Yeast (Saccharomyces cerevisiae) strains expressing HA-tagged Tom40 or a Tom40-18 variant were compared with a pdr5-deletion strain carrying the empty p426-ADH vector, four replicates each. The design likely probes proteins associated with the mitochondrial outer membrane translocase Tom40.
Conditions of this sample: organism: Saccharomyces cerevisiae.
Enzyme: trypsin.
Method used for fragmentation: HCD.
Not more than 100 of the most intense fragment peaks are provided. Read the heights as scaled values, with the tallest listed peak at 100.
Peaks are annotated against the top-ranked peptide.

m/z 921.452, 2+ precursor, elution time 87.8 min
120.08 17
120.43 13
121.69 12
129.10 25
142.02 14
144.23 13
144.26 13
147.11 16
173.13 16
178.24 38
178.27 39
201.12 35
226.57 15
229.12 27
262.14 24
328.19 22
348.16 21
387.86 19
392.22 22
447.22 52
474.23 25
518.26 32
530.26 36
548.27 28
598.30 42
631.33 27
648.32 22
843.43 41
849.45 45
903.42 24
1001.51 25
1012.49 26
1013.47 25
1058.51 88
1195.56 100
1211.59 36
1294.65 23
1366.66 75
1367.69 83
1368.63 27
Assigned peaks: y_1 +K at 147.11; y_2 +D at 262.14; y_4 +GQ at 447.22; y_5 +A at 518.26; y_6 +I at 631.33; y_8 +PD at 843.43; y_10 +SA at 1001.51; y_11 +G at 1058.51; y_12 +H at 1195.56; y_12++ at 598.30; y_13 +V at 1294.65; b_2 +SI at 201.12; b_5 +FEA at 548.27; b_12 at 1211.59; b_5-H2O at 530.26; a_2 at 173.13; int DI at 229.12; int FEA at 348.16; F immonium at 120.08
Sequence: SIFEAVHGSAPDIAGQDK (confidence 99%)
Molecular formula: C80H124N22O28; Theoretical neutral mass: 1840.8955 Da; Cleavages seen: 11 of 17; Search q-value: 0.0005; Neutral mass: 1840.889 Da